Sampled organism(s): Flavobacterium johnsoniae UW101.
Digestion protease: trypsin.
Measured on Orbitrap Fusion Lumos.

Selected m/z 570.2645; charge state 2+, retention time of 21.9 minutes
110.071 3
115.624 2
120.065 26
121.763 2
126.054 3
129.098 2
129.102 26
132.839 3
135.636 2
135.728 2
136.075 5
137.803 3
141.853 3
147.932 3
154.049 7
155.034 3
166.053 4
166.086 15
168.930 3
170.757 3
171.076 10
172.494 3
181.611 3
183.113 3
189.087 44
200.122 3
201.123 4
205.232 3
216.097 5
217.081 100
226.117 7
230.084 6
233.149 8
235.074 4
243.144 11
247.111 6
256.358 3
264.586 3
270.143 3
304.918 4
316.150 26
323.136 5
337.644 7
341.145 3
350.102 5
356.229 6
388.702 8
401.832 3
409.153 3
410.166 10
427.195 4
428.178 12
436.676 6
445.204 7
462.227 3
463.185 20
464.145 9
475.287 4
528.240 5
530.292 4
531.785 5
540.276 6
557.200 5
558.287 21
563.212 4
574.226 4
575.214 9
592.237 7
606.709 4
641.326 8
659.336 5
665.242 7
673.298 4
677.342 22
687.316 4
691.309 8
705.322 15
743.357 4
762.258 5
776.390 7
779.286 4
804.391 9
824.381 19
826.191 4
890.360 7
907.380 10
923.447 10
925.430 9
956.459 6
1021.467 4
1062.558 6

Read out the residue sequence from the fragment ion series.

At charge 2+, a precursor m/z of 570.2645 gives a neutral mass of 1138.514 Da.

For the y series, read from the C-terminus and start from water plus a proton (19.018):
y1 120.065: +101.047 = T
y2 233.149: +113.084 = L/I
y4 475.287: +242.138 = maybe E + L/I, or K + N; order not shown
y6 677.342: +202.055 = maybe D + S; order not shown
y7 824.381: +147.039 = M(+15.99)
y8 923.447: +99.066 = V
Step from the final y ion to the whole peptide (MH+): 216.07 = maybe D + T, or E + S; order not shown

From the N-terminus, the b series, with one proton (1.007) as its origin:
b2 217.081: +216.074 = maybe D + T, or E + S; order not shown
b3 316.150: +99.069 = V
b4 463.185: +147.035 = M(+15.99)
b6 665.242: +202.057 = maybe D + S; order not shown
b7 779.286: +114.044 = N
b8 907.380: +128.094 = K
Whole peptide (MH+, less water) minus the last b ion: 214.13 = maybe L/I + T; order not shown

These singly charged ions give only part of the sequence: (216.074 Da)VM(+15.99)(202.057 Da)NKLT. Leu and Ile weigh the same, so both are written L.

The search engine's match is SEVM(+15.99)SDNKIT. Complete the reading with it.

216.074 Da is SE, whose residues add up to 216.075.
202.057 Da is SD, whose residues add up to 202.059.
Its calculated mass is 1138.518 Da, and the precursor gives 1138.514.

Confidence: 99%
Fragment ions:
120.065	y1
233.149	y2
475.287	y4
677.342	y6
824.381	y7
923.447	y8
462.227	y8^2
217.081	b2
316.150	b3
463.185	b4
665.242	b6
779.286	b7
907.380	b8
659.336	y6-18
762.258	b7-17
890.360	b8-17
956.459	b9-64
189.087	a2
235.074	internal M(+15.99)S
243.144	internal NK
247.111	internal VM(+15.99)
350.102	internal M(+15.99)SD
356.229	internal NKI
445.204	internal SDNK
464.145	internal M(+15.99)SDN